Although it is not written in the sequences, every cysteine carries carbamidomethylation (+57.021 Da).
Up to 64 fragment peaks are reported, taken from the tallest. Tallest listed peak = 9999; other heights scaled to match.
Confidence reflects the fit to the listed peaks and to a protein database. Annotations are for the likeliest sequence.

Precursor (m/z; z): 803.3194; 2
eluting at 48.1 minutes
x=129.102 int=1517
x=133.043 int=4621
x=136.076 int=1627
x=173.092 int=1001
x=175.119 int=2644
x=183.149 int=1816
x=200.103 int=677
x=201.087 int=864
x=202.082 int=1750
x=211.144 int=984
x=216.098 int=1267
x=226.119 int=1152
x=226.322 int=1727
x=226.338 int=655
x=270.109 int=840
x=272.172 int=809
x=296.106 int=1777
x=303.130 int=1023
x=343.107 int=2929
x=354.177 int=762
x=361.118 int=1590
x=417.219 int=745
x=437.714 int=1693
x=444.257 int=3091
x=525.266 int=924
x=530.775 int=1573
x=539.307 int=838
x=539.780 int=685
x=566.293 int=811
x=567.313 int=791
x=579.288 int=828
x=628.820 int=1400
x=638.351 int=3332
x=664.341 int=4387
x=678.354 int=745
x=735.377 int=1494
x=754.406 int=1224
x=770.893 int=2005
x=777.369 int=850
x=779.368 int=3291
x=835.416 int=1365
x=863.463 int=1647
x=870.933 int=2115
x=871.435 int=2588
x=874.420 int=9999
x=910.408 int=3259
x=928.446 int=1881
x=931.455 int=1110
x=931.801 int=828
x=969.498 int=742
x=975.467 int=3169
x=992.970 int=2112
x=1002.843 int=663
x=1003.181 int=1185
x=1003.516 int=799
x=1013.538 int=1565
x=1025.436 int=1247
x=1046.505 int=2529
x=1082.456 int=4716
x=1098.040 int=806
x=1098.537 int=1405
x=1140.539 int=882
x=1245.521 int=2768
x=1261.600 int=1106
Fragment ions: {"175.119": "y1", "444.257": "y4", "664.341": "y6", "779.368": "y7", "910.408": "y8", "1025.436": "y9", "1082.456": "y10", "1245.521": "y11", "201.087": "b2", "361.118": "b3", "343.107": "b3-H2O", "173.092": "a2", "133.043": "C(cam) immonium", "136.076": "Y immonium"}
Rank 1: EACYGDMDGYP(ox)GVR
Posterior probability: 0.99
Error: +0.4 ppm
Organism: Rattus norvegicus
Observed mass: 1604.624 Da
Probably co-isolated: LPSPTAAPQQSASQATPMTQGQGR/3 at m/z 804.07, with b2 211.144, y4 417.219, b6 567.313, b7 638.351, y7 777.369, b9 863.463, y8 874.420, y9 975.467, y10 1046.505, y12 1261.600

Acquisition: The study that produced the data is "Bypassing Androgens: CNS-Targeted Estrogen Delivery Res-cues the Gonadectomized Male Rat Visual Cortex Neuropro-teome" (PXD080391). The sample was taken from Rattus norvegicus. The study asks how androgen deprivation by orchiectomy changes the visual cortex proteome of male Brown Norway rats. It also tests whether brain-targeted estradiol delivery from DHED prodrug eye drops reverses these changes. The discovery comparison is intact (naive) versus orchiectomized rats, n=5 each; a second set compares orchiectomized rats given DHED or vehicle eye drops for 21 days. Sample details: strain: Brown Norway; material: visual cortex; treatment: orchiectomy. Proteolytic enzyme: trypsin. Measurements were performed with Orbitrap Exploris 480 as the instrument.